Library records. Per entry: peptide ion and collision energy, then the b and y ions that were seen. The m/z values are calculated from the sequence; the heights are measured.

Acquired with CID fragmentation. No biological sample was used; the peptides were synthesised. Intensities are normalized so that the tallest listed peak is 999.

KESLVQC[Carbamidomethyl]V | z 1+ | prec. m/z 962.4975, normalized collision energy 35
    mz[278.1169]=40 <y2>
    mz[345.1768]=30 <b3>
    mz[406.1755]=161 <y3>
    mz[458.2609]=139 <b4>
    mz[505.2439]=96 <y4>
    mz[557.3293]=999 <b5>
    mz[618.3279]=88 <y5>
    mz[685.3879]=758 <b6>
    mz[705.3600]=149 <y6>
    mz[834.4026]=137 <y7>
    mz[845.4186]=857 <b7>

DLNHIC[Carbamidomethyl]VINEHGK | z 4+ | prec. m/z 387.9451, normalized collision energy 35
    mz[147.1128]=2 <y1>
    mz[157.4168]=2 <y4+++>
    mz[171.1002]=2 <y3++>
    mz[195.4311]=1 <y5+++>
    mz[204.1343]=3 <y2>
    mz[229.1183]=52 <b2>
    mz[233.1258]=2 <y6+++>
    mz[240.6137]=1 <b4++>
    mz[266.1486]=3 <y7+++>
    mz[292.6430]=6 <y5++>
    mz[297.1557]=3 <b5++>
    mz[319.4921]=7 <y8+++>
    mz[341.1932]=4 <y3>
    mz[343.1612]=2 <b3>
    mz[349.1850]=36 <y6++>
    mz[357.1868]=20 <y9+++>
    mz[377.1711]=10 <b6++>
    mz[398.7192]=30 <y7++>
    mz[426.7053]=3 <b7++>
    mz[440.8874]=999 <y11+++>
    mz[468.2226]=1 <b12+++>
    mz[470.2358]=9 <y4>
    mz[478.5821]=42 <y12+++>
    mz[478.7346]=42 <y8++>
    mz[480.2201]=12 <b4>
    mz[535.2766]=13 <y9++>
    mz[540.2687]=1 <b9++>
    mz[584.2787]=22 <y5>
    mz[593.3042]=3 <b5>
    mz[603.8060]=1 <y10++>
    mz[604.7900]=1 <b10++>
    mz[660.8275]=1 <y11++>
    mz[673.3195]=1 <b11++>
    mz[697.3628]=4 <y6>
    mz[717.3695]=1 <y12++>
    mz[753.3348]=1 <b6>
    mz[796.4312]=1 <y7>
    mz[852.4033]=1 <b7>
    mz[965.4873]=1 <b8>

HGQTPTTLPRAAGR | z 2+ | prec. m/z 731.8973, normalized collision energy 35
    mz[232.1404]=9 <y2>
    mz[303.1775]=19 <y3>
    mz[323.1462]=30 <b3>
    mz[362.1747]=12 <b7++>
    mz[374.2146]=61 <y4>
    mz[421.2538]=5 <y8++>
    mz[424.1939]=84 <b4>
    mz[467.2431]=7 <b9++>
    mz[520.3040]=66 <y10++>
    mz[521.2466]=7 <b5>
    mz[530.3157]=15 <y5>
    mz[545.2936]=55 <b10++>
    mz[570.8278]=50 <y11++>
    mz[616.3307]=38 <b12++>
    mz[622.2944]=37 <b6>
    mz[627.3685]=121 <y6>
    mz[634.8571]=139 <y12++>
    mz[644.8415]=81 <b13++>
    mz[663.3679]=265 <y13++>
    mz[723.3420]=999 <b7>
    mz[740.4526]=32 <y7>
    mz[836.4261]=69 <b8>
    mz[841.5002]=29 <y8>
    mz[933.4789]=6 <b9>
    mz[942.5479]=11 <y9>
    mz[1039.6007]=181 <y10>
    mz[1089.5800]=66 <b10>
    mz[1140.6484]=51 <y11>
    mz[1160.6171]=14 <b11>
    mz[1231.6542]=15 <b12>
    mz[1268.7069]=13 <y12>
    mz[1288.6757]=77 <b13>
    mz[1325.7284]=15 <y13>

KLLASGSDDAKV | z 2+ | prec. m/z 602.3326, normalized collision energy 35
    mz[242.1863]=59 <b2>
    mz[246.1812]=92 <y2>
    mz[317.2183]=402 <y3>
    mz[329.2001]=6 <b7++>
    mz[355.2704]=102 <b3>
    mz[386.7136]=3 <b8++>
    mz[425.2010]=4 <y9++>
    mz[426.3075]=199 <b4>
    mz[432.2453]=128 <y4>
    mz[444.2271]=19 <b9++>
    mz[479.7456]=15 <b10++>
    mz[513.3395]=105 <b5>
    mz[538.2852]=23 <y11++>
    mz[543.7931]=164 <b11++>
    mz[547.2722]=24 <y5>
    mz[570.3610]=50 <b6>
    mz[634.3043]=24 <y6>
    mz[657.3930]=33 <b7>
    mz[691.3257]=135 <y7>
    mz[772.4199]=237 <b8>
    mz[778.3577]=313 <y8>
    mz[849.3948]=344 <y9>
    mz[887.4469]=999 <b9>
    mz[958.4840]=993 <b10>
    mz[962.4789]=472 <y10>
    mz[1075.5630]=345 <y11>
    mz[1086.5790]=53 <b11>

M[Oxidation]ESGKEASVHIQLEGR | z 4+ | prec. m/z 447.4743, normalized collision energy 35
    mz[175.1190]=21 <y1>
    mz[181.0951]=16 <y3++>
    mz[232.1404]=149 <y2>
    mz[237.6372]=49 <y4++>
    mz[275.1205]=29 <b5++>
    mz[277.0853]=74 <b2>
    mz[339.6418]=52 <b6++>
    mz[346.8612]=73 <y9+++>
    mz[358.1624]=129 <b10+++>
    mz[358.2085]=129 <y6++>
    mz[361.1830]=146 <y3>
    mz[364.1173]=41 <b3>
    mz[375.1603]=114 <b7++>
    mz[413.5544]=154 <y11+++>
    mz[421.1388]=115 <b4>
    mz[438.5433]=999 <b12+++>
    mz[456.2528]=28 <y12+++>
    mz[468.2106]=21 <b9++>
    mz[474.2671]=187 <y4>
    mz[475.2599]=203 <y13+++>
    mz[476.2380]=168 <b13+++>
    mz[476.2722]=168 <y8++>
    mz[504.2706]=893 <y14+++>
    mz[519.7881]=447 <y9++>
    mz[536.7401]=153 <b10++>
    mz[538.2593]=35 <b15+++>
    mz[547.2848]=404 <y15+++>
    mz[549.2337]=151 <b5>
    mz[555.3067]=355 <y10++>
    mz[593.2820]=104 <b11++>
    mz[602.3256]=134 <y5>
    mz[619.8280]=105 <y11++>
    mz[657.3113]=55 <b12++>
    mz[678.2763]=5 <b6>
    mz[712.3862]=13 <y13++>
    mz[713.8534]=34 <b13++>
    mz[715.4097]=27 <y6>
    mz[749.3134]=34 <b7>
    mz[778.3747]=27 <b14++>
    mz[820.4235]=2 <y15++>
    mz[852.4686]=4 <y7>
    mz[935.4139]=10 <b9>

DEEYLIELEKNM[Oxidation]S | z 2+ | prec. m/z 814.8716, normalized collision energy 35
    mz[245.0768]=18 <b2>
    mz[253.0853]=22 <y2>
    mz[367.1282]=64 <y3>
    mz[369.1786]=1 <y6++>
    mz[374.1194]=49 <b3>
    mz[433.6998]=1 <y7++>
    mz[490.2419]=2 <y8++>
    mz[495.2232]=246 <y4>
    mz[537.1827]=80 <b4>
    mz[546.7839]=1 <y9++>
    mz[624.2657]=229 <y5>
    mz[628.3156]=6 <y10++>
    mz[650.2668]=228 <b5>
    mz[688.8326]=176 <b11++>
    mz[692.8369]=22 <y11++>
    mz[737.3498]=201 <y6>
    mz[757.3582]=10 <y12++>
    mz[762.3503]=999 <b12++>
    mz[763.3509]=346 <b6>
    mz[866.3924]=369 <y7>
    mz[892.3934]=207 <b7>
    mz[979.4765]=201 <y8>
    mz[1005.4775]=243 <b8>
    mz[1092.5605]=79 <y9>
    mz[1134.5201]=331 <b9>
    mz[1255.6239]=30 <y10>
    mz[1262.6151]=73 <b10>
    mz[1376.6580]=90 <b11>
    mz[1384.6665]=5 <y11>
    mz[1523.6934]=1 <b12>

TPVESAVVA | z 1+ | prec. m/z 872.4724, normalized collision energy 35
    mz[288.1918]=3 <y3>
    mz[298.1761]=11 <b3>
    mz[359.2289]=7 <y4>
    mz[427.2187]=42 <b4>
    mz[446.2609]=1 <y5>
    mz[514.2507]=23 <b5>
    mz[575.3035]=15 <y6>
    mz[585.2878]=165 <b6>
    mz[674.3719]=2 <y7>
    mz[684.3563]=847 <b7>
    mz[771.4247]=2 <y8>
    mz[783.4247]=999 <b8>

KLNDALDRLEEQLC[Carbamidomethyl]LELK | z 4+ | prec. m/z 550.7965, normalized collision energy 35
    mz[195.1234]=1 <y3++>
    mz[236.1317]=1 <b4++>
    mz[242.1863]=7 <b2>
    mz[251.6654]=10 <y4++>
    mz[260.1969]=52 <y2>
    mz[271.6503]=31 <b5++>
    mz[309.5067]=1 <b8+++>
    mz[328.1923]=40 <b6++>
    mz[331.6807]=102 <y5++>
    mz[347.2014]=1 <b9+++>
    mz[356.2292]=4 <b3>
    mz[385.7058]=10 <b7++>
    mz[388.2227]=160 <y6++>
    mz[389.2395]=82 <y3>
    mz[390.2155]=21 <b10+++>
    mz[433.2297]=43 <b11+++>
    mz[452.2520]=48 <y7++>
    mz[463.7563]=43 <b8++>
    mz[471.2562]=59 <b4>
    mz[502.3235]=280 <y4>
    mz[513.6106]=108 <b13+++>
    mz[515.9362]=10 <y12+++>
    mz[516.7733]=32 <y8++>
    mz[520.2984]=59 <b9++>
    mz[542.2933]=137 <b5>
    mz[553.6309]=1 <y13+++>
    mz[577.3099]=11 <y14+++>
    mz[581.2946]=5 <y9++>
    mz[584.8196]=146 <b10++>
    mz[604.6489]=45 <b15+++>
    mz[637.8367]=3 <y10++>
    mz[649.3409]=202 <b11++>
    mz[653.6666]=2 <y16+++>
    mz[655.3774]=11 <b6>
    mz[662.3542]=795 <y5>
    mz[713.3702]=999 <b12++>
    mz[715.8872]=14 <y11++>
    mz[769.9123]=403 <b13++>
    mz[770.4043]=403 <b7>
    mz[773.4007]=130 <y12++>
    mz[775.4382]=275 <y6>
    mz[829.9427]=98 <y13++>
    mz[849.9276]=102 <b14++>
    mz[865.4613]=1 <y14++>
    mz[903.4968]=12 <y7>
    mz[906.4697]=27 <b15++>
    mz[922.9747]=1 <y15++>
    mz[926.5054]=1 <b8>
    mz[970.9910]=121 <b16++>
    mz[1032.5394]=2 <y8>
    mz[1039.5895]=1 <b9>
    mz[1168.6321]=1 <b10>
    mz[1297.6747]=1 <b11>

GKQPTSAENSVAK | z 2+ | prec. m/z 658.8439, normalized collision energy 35
    mz[186.1237]=23 <b2>
    mz[218.1499]=22 <y2>
    mz[300.1610]=16 <b6++>
    mz[314.1823]=185 <b3>
    mz[317.2183]=13 <y3>
    mz[324.1716]=2 <y6++>
    mz[359.6901]=3 <y7++>
    mz[400.2009]=3 <b8++>
    mz[404.2504]=12 <y4>
    mz[411.2350]=9 <b4>
    mz[457.2223]=27 <b9++>
    mz[500.7383]=6 <b10++>
    mz[502.2564]=14 <y10++>
    mz[512.2827]=6 <b5>
    mz[518.2933]=54 <y5>
    mz[550.2725]=17 <b11++>
    mz[566.2856]=47 <y11++>
    mz[585.7911]=21 <b12++>
    mz[599.3148]=26 <b6>
    mz[630.3331]=35 <y12++>
    mz[647.3359]=95 <y6>
    mz[670.3519]=13 <b7>
    mz[718.3730]=56 <y7>
    mz[799.3945]=14 <b8>
    mz[805.4050]=61 <y8>
    mz[906.4527]=41 <y9>
    mz[913.4374]=11 <b9>
    mz[1003.5055]=999 <y10>
    mz[1099.5378]=30 <b11>
    mz[1131.5641]=78 <y11>
    mz[1170.5750]=42 <b12>

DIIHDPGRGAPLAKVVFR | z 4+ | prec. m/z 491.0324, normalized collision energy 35
    mz[175.1190]=9 <y1>
    mz[211.1315]=3 <y3++>
    mz[229.1183]=74 <b2>
    mz[240.1343]=1 <b4++>
    mz[240.4903]=1 <y6+++>
    mz[260.6657]=16 <y4++>
    mz[278.1850]=1 <y7+++>
    mz[302.1594]=2 <b8+++>
    mz[321.1665]=2 <b9+++>
    mz[322.1874]=34 <y2>
    mz[324.7132]=30 <y5++>
    mz[334.2149]=1 <y9+++>
    mz[342.2024]=12 <b3>
    mz[344.8456]=1 <b10+++>
    mz[346.1741]=1 <b6++>
    mz[353.2221]=1 <y10+++>
    mz[360.2318]=10 <y6++>
    mz[374.6848]=1 <b7++>
    mz[377.1965]=4 <b11+++>
    mz[405.2558]=1 <y11+++>
    mz[414.8912]=2 <b12+++>
    mz[416.7738]=4 <y7++>
    mz[421.2558]=103 <y3>
    mz[438.5702]=5 <b13+++>
    mz[452.7354]=9 <b8++>
    mz[465.3002]=60 <y8++>
    mz[479.2613]=42 <b4>
    mz[481.2462]=13 <b9++>
    mz[481.2685]=13 <b14+++>
    mz[494.9562]=26 <y14+++>
    mz[500.8188]=2 <y9++>
    mz[514.2913]=15 <b15+++>
    mz[516.7647]=24 <b10++>
    mz[520.3242]=169 <y4>
    mz[529.3295]=13 <y10++>
    mz[540.6425]=10 <y15+++>
    mz[547.3141]=11 <b16+++>
    mz[565.2911]=13 <b11++>
    mz[594.2882]=999 <b5>
    mz[596.3369]=55 <b17+++>
    mz[607.3800]=12 <y11++>
    mz[616.0319]=8 <y17+++>
    mz[621.8331]=41 <b12++>
    mz[635.8907]=6 <y12++>
    mz[648.4191]=40 <y5>
    mz[657.3517]=82 <b13++>
    mz[684.4172]=156 <y13++>
    mz[691.3409]=3 <b6>
    mz[719.4563]=16 <y6>
    mz[721.3992]=79 <b14++>
    mz[741.9306]=65 <y14++>
    mz[748.3624]=1 <b7>
    mz[770.9333]=1 <b15++>
    mz[810.4601]=4 <y15++>
    mz[832.5403]=1 <y7>
    mz[904.4636]=1 <b8>
    mz[929.5931]=2 <y8>
    mz[961.4850]=1 <b9>
    mz[1000.6302]=1 <y9>
    mz[1032.5221]=5 <b10>
    mz[1057.6517]=1 <y10>
    mz[1213.7528]=1 <y11>
    mz[1242.6589]=1 <b12>
    mz[1367.8270]=1 <y13>

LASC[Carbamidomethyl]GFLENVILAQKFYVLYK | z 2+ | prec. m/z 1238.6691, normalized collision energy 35
    mz[423.2602]=195 <y3>
    mz[432.1911]=9 <b4>
    mz[489.2126]=10 <b5>
    mz[522.3286]=154 <y4>
    mz[636.2810]=71 <b6>
    mz[685.3920]=192 <y5>
    mz[693.4132]=19 <y11++>
    mz[742.9474]=15 <y12++>
    mz[749.3651]=74 <b7>
    mz[832.4603]=293 <y6>
    mz[864.4902]=107 <y14++>
    mz[878.4077]=109 <b8>
    mz[896.4767]=36 <b16++>
    mz[921.0322]=58 <y15++>
    mz[960.5553]=393 <y7>
    mz[992.4506]=125 <b9>
    mz[1023.0771]=77 <y17++>
    mz[1027.5426]=57 <b18++>
    mz[1084.0846]=38 <b19++>
    mz[1088.6139]=426 <y8>
    mz[1091.5190]=396 <b10>
    mz[1103.0925]=114 <y18++>
    mz[1159.6510]=999 <y9>
    mz[1204.6030]=347 <b11>
    mz[1272.7351]=830 <y10>
    mz[1317.6871]=178 <b12>
    mz[1385.8191]=916 <y11>
    mz[1388.7242]=151 <b13>
    mz[1484.8876]=274 <y12>
    mz[1516.7828]=99 <b14>
    mz[1598.9304]=497 <y13>
    mz[1644.8778]=17 <b15>
    mz[1727.9730]=398 <y14>
    mz[1791.9462]=87 <b16>
    mz[1841.0571]=185 <y15>
    mz[1955.0095]=89 <b17>
    mz[1988.1255]=18 <y16>

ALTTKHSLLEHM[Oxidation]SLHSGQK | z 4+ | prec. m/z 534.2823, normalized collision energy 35
    mz[185.1284]=275 <b2>
    mz[186.0994]=49 <y5+++>
    mz[210.1161]=3 <y4++>
    mz[218.1308]=8 <b6+++>
    mz[247.1414]=4 <b7+++>
    mz[258.1630]=45 <b5++>
    mz[275.1714]=23 <y2>
    mz[278.6455]=60 <y5++>
    mz[284.8361]=31 <b8+++>
    mz[286.1761]=65 <b3>
    mz[301.8166]=9 <y8+++>
    mz[326.6925]=107 <b6++>
    mz[332.1928]=55 <y3>
    mz[335.1876]=66 <y6++>
    mz[347.5029]=134 <y9+++>
    mz[365.5450]=18 <b10+++>
    mz[370.2085]=60 <b7++>
    mz[387.2238]=37 <b4>
    mz[390.5171]=62 <y10+++>
    mz[411.2313]=102 <b11+++>
    mz[419.2249]=300 <y4>
    mz[426.7505]=167 <b8++>
    mz[428.2118]=214 <y11+++>
    mz[452.2213]=321 <y8++>
    mz[460.2431]=247 <b12+++>
    mz[483.2926]=478 <b9++>
    mz[489.2538]=276 <b13+++>
    mz[494.9172]=514 <y13+++>
    mz[515.3188]=321 <b5>
    mz[520.7507]=858 <y9++>
    mz[540.6035]=63 <y14+++>
    mz[547.8138]=42 <b10++>
    mz[556.2838]=294 <y5>
    mz[572.6348]=94 <b15+++>
    mz[583.3018]=218 <y15+++>
    mz[585.2720]=409 <y10++>
    mz[616.3433]=168 <b11++>
    mz[616.9844]=779 <y16+++>
    mz[620.6526]=100 <b17+++>
    mz[641.8141]=999 <y11++>
    mz[652.3777]=158 <b6>
    mz[663.3388]=343 <b18+++>
    mz[669.3679]=516 <y6>
    mz[688.3616]=303 <y18+++>
    mz[689.8610]=83 <b12++>
    mz[698.3561]=235 <y12++>
    mz[733.3770]=99 <b13++>
    mz[739.4097]=82 <b7>
    mz[741.8721]=361 <y13++>
    mz[756.3999]=227 <y7>
    mz[789.9191]=95 <b14++>
    mz[810.4016]=519 <y14++>
    mz[852.4938]=69 <b8>
    mz[858.4485]=22 <b15++>
    mz[901.9645]=23 <b16++>
    mz[903.4353]=79 <y8>
    mz[930.4753]=17 <b17++>
    mz[965.5778]=31 <b9>
    mz[975.4967]=7 <y17++>
    mz[1040.4941]=10 <y9>
    mz[1094.6205]=25 <b10>
    mz[1282.6208]=2 <y11>

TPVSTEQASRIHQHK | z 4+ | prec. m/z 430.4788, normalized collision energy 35
    mz[138.0816]=4 <y3+++>
    mz[142.5895]=4 <y2++>
    mz[147.1128]=39 <y1>
    mz[183.7679]=6 <y4+++>
    mz[199.1077]=103 <b2>
    mz[206.6188]=5 <y3++>
    mz[221.4626]=11 <y5+++>
    mz[273.4963]=9 <y6+++>
    mz[275.1483]=16 <y4++>
    mz[284.1717]=37 <y2>
    mz[298.1761]=105 <b3>
    mz[302.5070]=30 <y7+++>
    mz[326.1860]=31 <y8+++>
    mz[331.6903]=44 <y5++>
    mz[368.8722]=235 <y9+++>
    mz[385.2082]=97 <b4>
    mz[409.7408]=576 <y6++>
    mz[411.8864]=321 <y10+++>
    mz[412.2303]=321 <y3>
    mz[436.5616]=43 <b12+++>
    mz[445.5690]=120 <y11+++>
    mz[453.2568]=411 <y7++>
    mz[474.5797]=409 <y12+++>
    mz[486.2558]=179 <b5>
    mz[488.7754]=999 <y8++>
    mz[507.6024]=693 <y13+++>
    mz[524.9341]=348 <b14+++>
    mz[529.2673]=82 <b10++>
    mz[539.9534]=717 <y14+++>
    mz[549.2892]=65 <y4>
    mz[552.8047]=643 <y9++>
    mz[615.2985]=260 <b6>
    mz[617.3260]=103 <y10++>
    mz[654.3387]=6 <b12++>
    mz[667.8499]=77 <y11++>
    mz[711.3658]=141 <y12++>
    mz[718.3680]=27 <b13++>
    mz[743.3570]=64 <b7>
    mz[760.9000]=10 <y13++>
    mz[901.4261]=3 <b9>
    mz[905.5064]=5 <y7>
    mz[976.5435]=3 <y8>
    mz[1057.5272]=4 <b10>

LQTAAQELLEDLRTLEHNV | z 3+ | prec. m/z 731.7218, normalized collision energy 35
    mz[232.1292]=1 <y2>
    mz[242.1499]=50 <b2>
    mz[306.1610]=1 <y5++>
    mz[343.1976]=13 <b3>
    mz[369.1881]=10 <y3>
    mz[414.2347]=5 <b4>
    mz[434.7354]=2 <y7++>
    mz[485.2718]=4 <b5>
    mz[491.2774]=27 <y8++>
    mz[498.2307]=6 <y4>
    mz[548.7909]=6 <y9++>
    mz[611.3148]=3 <y5>
    mz[613.3122]=15 <y10++>
    mz[613.3304]=15 <b6>
    mz[669.8542]=11 <y11++>
    mz[726.3963]=2 <y12++>
    mz[741.4016]=1 <b13++>
    mz[742.3730]=2 <b7>
    mz[790.9175]=34 <y13++>
    mz[791.9254]=9 <b14++>
    mz[848.4674]=2 <b15++>
    mz[854.9468]=69 <y14++>
    mz[855.4570]=69 <b8>
    mz[868.4636]=8 <y7>
    mz[890.4654]=117 <y15++>
    mz[912.9887]=2 <b16++>
    mz[925.9839]=238 <y16++>
    mz[968.5411]=55 <b9>
    mz[976.5078]=999 <y17++>
    mz[981.5182]=13 <b17++>
    mz[981.5476]=13 <y8>
    mz[1038.5397]=4 <b18++>
    mz[1040.5371]=16 <y18++>
    mz[1096.5746]=2 <y9>
    mz[1097.5837]=1 <b10>
    mz[1212.6107]=2 <b11>
    mz[1225.6172]=2 <y10>
    mz[1325.6947]=1 <b12>
    mz[1338.7012]=1 <y11>
    mz[1451.7853]=1 <y12>
    mz[1582.8435]=1 <b14>